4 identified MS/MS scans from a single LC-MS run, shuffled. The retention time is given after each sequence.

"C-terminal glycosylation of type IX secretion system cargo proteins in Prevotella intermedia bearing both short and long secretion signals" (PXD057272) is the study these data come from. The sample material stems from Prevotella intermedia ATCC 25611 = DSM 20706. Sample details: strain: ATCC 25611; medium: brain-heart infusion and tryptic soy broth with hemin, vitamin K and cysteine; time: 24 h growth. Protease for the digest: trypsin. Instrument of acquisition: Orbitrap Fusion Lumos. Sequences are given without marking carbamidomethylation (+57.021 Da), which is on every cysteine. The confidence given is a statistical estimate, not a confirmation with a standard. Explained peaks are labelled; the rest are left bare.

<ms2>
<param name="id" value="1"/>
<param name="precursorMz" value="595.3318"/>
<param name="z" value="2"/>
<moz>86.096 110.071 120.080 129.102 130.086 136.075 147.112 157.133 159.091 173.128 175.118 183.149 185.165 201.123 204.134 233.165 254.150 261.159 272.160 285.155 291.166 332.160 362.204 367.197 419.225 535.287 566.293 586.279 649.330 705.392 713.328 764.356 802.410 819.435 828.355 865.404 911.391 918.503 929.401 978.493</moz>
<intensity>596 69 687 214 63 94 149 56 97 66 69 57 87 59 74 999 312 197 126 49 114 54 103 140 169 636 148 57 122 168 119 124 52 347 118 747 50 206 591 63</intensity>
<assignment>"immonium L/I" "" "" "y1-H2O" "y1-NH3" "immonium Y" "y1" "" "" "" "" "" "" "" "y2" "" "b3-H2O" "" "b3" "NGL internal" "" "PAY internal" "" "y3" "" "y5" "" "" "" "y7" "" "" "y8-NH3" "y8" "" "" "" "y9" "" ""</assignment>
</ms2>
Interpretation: ASIVNGLPAYGK
Probability: 99%
Elution time: 35.1 minutes

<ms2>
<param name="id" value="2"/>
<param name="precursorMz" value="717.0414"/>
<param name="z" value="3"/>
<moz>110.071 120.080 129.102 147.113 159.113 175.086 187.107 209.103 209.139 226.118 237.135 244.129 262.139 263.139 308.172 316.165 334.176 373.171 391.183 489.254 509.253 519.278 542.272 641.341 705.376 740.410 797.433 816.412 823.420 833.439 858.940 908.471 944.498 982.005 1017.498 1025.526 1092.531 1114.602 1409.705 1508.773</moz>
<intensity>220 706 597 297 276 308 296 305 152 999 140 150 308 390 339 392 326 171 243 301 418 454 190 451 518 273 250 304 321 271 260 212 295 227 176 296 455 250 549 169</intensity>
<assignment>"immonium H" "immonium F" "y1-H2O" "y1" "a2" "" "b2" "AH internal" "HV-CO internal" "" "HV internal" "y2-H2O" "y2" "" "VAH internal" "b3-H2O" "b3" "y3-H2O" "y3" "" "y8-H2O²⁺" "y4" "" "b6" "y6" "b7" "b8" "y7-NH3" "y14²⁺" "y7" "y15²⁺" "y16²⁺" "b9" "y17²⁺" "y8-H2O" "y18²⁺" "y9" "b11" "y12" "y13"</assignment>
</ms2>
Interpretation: VSFVAHVGFLGW[Oxidation]QSVKEDK
Probability: 90%
Elution time: 36.1 minutes

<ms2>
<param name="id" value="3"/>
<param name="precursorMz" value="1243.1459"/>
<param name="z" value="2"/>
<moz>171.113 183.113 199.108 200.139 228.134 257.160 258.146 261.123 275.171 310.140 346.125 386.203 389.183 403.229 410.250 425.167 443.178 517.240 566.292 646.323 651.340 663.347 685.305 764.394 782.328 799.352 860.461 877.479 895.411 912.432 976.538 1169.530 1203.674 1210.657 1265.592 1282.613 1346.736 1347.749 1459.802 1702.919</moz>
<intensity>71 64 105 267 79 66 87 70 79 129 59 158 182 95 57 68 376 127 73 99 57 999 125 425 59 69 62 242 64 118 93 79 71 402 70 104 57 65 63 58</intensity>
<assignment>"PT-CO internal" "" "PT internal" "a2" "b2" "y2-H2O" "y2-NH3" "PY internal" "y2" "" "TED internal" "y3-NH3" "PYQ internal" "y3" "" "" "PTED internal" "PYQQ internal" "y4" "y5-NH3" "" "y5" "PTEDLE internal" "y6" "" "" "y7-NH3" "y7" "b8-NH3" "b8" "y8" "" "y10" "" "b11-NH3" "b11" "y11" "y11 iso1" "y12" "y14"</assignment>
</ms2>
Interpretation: NIPTEDLENLE[Methyl]NLVLTPYQQK
Probability: 90%
Elution time: 62.1 minutes

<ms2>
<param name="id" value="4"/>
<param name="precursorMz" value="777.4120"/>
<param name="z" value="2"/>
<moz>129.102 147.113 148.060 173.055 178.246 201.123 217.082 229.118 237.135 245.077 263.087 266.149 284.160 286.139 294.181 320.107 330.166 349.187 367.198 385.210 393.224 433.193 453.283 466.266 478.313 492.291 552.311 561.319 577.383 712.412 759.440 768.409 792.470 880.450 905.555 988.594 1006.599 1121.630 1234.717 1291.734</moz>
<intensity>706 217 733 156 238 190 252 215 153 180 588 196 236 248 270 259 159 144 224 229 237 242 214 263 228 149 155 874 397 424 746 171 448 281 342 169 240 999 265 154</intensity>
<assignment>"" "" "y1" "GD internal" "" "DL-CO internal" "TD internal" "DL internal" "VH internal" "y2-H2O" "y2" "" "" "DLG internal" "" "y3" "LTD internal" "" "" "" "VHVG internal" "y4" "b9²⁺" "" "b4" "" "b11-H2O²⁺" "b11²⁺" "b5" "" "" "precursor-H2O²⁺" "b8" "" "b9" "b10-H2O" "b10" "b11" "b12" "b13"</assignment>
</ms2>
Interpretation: IKVHVGSALTDLGDE
Probability: 98%
Elution time: 36.4 minutes